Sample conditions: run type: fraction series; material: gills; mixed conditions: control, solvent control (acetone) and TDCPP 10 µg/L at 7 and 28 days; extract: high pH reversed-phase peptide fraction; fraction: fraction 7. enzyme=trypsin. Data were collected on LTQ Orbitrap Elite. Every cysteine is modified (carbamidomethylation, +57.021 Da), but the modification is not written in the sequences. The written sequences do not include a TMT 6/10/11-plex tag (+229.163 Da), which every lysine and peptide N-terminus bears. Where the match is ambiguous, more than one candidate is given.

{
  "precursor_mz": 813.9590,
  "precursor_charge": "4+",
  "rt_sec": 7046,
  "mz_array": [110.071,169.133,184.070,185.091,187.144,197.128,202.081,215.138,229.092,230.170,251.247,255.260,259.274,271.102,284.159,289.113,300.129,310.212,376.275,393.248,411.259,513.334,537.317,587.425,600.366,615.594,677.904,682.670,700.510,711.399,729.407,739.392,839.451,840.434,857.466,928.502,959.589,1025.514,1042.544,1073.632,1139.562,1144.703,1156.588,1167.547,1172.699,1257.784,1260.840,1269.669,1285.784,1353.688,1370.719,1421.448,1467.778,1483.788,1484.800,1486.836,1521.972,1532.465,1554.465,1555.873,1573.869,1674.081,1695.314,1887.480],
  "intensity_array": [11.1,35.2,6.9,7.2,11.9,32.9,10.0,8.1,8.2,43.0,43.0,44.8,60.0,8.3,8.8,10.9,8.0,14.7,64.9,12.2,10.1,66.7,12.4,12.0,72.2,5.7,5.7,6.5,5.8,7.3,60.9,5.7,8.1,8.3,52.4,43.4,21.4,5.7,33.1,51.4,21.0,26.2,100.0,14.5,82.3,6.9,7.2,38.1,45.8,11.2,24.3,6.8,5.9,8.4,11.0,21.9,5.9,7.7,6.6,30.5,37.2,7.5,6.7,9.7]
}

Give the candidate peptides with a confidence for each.
KLGSDNVISNSPVLTINNAQESHK (99%)

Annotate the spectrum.
110.071 Imm-H | 169.133 int PV-CO | 184.070 int SN-H2O | 185.091 int SP | 187.144 int LT-CO | 197.128 int PV | 202.081 int SN | 215.138 int LT | 229.092 int NN | 230.170 cleaved tag | 271.102 int SNS-H2O | 284.159 int SPV | 289.113 int SNS | 300.129 int NNA | 310.212 int PVL | 376.275 y1 | 411.259 int PVLT | 513.334 y2 | 537.317 b6 2+ | 587.425 b1 | 600.366 y3 | 677.904 b9-H2O 2+ | 700.510 b2 | 711.399 y4-H2O | 729.407 y4 | 839.451 y5-H2O | 840.434 y5-NH3 | 857.466 y5 | 928.502 y6 | 959.589 b5 | 1025.514 y7-NH3 | 1042.544 y7 | 1073.632 b6 | 1139.562 y8-NH3 | 1144.703 a7 | 1156.588 y8 | 1172.699 b7 | 1257.784 a8 | 1269.669 y9 | 1285.784 b8 | 1353.688 y10-NH3 | 1370.719 y10 | 1555.873 b11-H2O

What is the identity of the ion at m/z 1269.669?
The peak at m/z 1269.669 comes from y9, that is, the last 9 residues (INNAQESHK), charge 1+.